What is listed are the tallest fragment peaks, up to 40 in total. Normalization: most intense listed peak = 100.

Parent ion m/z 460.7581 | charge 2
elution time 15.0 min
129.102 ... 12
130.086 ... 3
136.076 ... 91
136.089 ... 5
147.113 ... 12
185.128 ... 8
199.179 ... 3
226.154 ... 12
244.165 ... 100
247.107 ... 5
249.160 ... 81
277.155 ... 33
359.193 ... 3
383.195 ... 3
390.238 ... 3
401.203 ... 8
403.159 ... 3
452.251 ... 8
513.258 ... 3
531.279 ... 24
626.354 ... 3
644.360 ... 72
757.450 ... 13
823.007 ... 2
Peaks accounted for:
y1-H2O: 129.102
y1-NH3: 130.086
imm(Y): 136.076
y1: 147.113
LA internal: 185.128
y2-H2O: 226.154
y2: 244.165
a2: 249.160
b2: 277.155
y3: 359.193
b3: 390.238
LATD internal: 401.203
y5: 531.279
y6-H2O: 626.354
y6: 644.360
y7: 757.450
Top candidate: YLLATDPK
Conf.: 0.99
Not ruled out: none found
PTMs: none
Theoretical neutral mass: 919.5015 Da
Precursor error: +0.2 ppm
Bonds covered: 6 of 7
From protein: Phosphoglucomutase (CPZ25_010905, A0A4P9C8Q9)
Species: Eubacterium maltosivorans
Observed mass: 919.502 Da
Order not fixed by the main ion series: A4-T5

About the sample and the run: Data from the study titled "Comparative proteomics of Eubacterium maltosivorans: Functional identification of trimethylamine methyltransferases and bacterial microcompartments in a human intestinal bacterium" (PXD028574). In terms of species, the sample is from Eubacterium maltosivorans. Cell pellets were sonicated, reduced (DTT), denatured (urea), alkylated (acrylamide), cleaned up by PAC on speedbeads, trypsin-digested overnight; peptides analysed by nanoLC-MS/MS on an Orbitrap Exploris 480. Conditions of this sample: material: cells; medium: basal medium with 2.5 g/L peptone and 2.5 g/L yeast extract; treatment: carnitine; dose: 20 mM; time: late exponential phase. The digestion used trypsin. Mass spectrometer Orbitrap Exploris 480, fragmentation HCD.